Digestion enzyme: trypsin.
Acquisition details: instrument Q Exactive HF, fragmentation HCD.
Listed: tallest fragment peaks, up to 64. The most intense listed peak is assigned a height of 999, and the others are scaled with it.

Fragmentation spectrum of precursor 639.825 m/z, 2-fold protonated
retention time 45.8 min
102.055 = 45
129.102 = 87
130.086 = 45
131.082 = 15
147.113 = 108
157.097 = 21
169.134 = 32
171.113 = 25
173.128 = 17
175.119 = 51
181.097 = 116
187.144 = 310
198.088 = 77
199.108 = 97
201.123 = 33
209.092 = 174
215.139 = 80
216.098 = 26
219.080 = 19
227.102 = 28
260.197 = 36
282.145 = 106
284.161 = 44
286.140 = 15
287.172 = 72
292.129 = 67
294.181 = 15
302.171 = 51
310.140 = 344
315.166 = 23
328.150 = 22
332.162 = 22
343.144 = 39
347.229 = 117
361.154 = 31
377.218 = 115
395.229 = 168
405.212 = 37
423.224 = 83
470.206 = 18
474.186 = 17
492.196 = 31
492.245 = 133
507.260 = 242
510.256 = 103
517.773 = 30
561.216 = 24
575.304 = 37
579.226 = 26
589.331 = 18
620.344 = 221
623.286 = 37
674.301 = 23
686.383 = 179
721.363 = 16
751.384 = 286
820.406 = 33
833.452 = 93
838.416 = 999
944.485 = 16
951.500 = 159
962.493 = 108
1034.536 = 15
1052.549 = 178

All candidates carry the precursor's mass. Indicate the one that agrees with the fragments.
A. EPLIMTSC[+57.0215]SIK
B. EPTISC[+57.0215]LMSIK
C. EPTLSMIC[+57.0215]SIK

C

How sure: near certain, 99%
Interpreted peaks: a1 (102.055), y1-H2O (129.102), y1-NH3 (130.086), y1 (147.113), internal LS-CO (173.128), internal TL-CO (187.144), a2 (199.108), internal LS (201.123), b2-H2O (209.092), internal TL (215.139), internal SM (219.080), b2 (227.102), y2 (260.197), internal TLS-H2O (284.161), internal TLS (302.171), b3-H2O (310.140), b3 (328.150), internal LSM (332.162), internal IC[+57.0215]S-H2O (343.144), y3 (347.229), internal IC[+57.0215]S (361.154), b4-H2O (423.224), internal SMIC[+57.0215] (492.196), y4 (507.260), b5-H2O (510.256), y9-H2O^2 (517.773), y10^2 (575.304), y5 (620.344), y6 (751.384), y7-H2O (820.406), y7 (838.416), y8 (951.500), y9-H2O (1034.536), y9 (1052.549)
Looks chimeric with: ASGVEFPSLVDR/2 at m/z 638.83, with y1 (175.119), b3 (216.098), b4 (315.166), y5 (589.331), y6 (686.383), y7 (833.452), y8 (962.493)